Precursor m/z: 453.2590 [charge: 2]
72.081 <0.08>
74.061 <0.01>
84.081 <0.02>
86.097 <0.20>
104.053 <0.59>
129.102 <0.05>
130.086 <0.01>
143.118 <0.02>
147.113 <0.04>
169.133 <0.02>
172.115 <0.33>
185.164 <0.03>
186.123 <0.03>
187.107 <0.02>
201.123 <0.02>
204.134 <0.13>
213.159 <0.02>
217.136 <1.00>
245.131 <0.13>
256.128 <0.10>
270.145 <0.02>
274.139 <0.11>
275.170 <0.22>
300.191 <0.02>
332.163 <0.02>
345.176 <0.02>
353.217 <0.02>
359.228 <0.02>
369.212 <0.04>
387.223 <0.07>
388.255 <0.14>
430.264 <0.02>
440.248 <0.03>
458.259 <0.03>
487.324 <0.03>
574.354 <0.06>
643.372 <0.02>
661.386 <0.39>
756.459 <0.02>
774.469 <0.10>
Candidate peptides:
1) MLSSVLAGK	very strong, 99%
Theoretical neutral mass: 904.5052 Da
Mass error: -1.9 ppm
Backbone bonds with an ion: 8 of 8
Residues the ladder does not order: none
Peak assignments: y1 147.113 | y2 204.134 | y3 275.170 | y4 388.255 | y5 487.324 | y6 574.354 | y7 661.386 | y8 774.469 | b2 245.131 | b3 332.163 | y1-H2O 129.102 | y1-NH3 130.086 | y2-H2O 186.123 | y2-NH3 187.107 | y7-H2O 643.372 | y8-H2O 756.459 | a2 217.136 | internal VL-CO 185.164 | internal LS 201.123 | internal VL 213.159 | internal SSV-H2O 256.128 | internal SSV 274.139 | internal SVL 300.191 | internal LSSV 387.223 | immonium V 72.081 | immonium K-NH3 84.081 | immonium L/I 86.097 | immonium M 104.053

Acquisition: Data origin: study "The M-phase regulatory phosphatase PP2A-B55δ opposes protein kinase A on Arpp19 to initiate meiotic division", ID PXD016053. The specimen is from Xenopus laevis. The proteins had been digested by trypsin. Tandem mass spectra were obtained on Q Exactive Plus.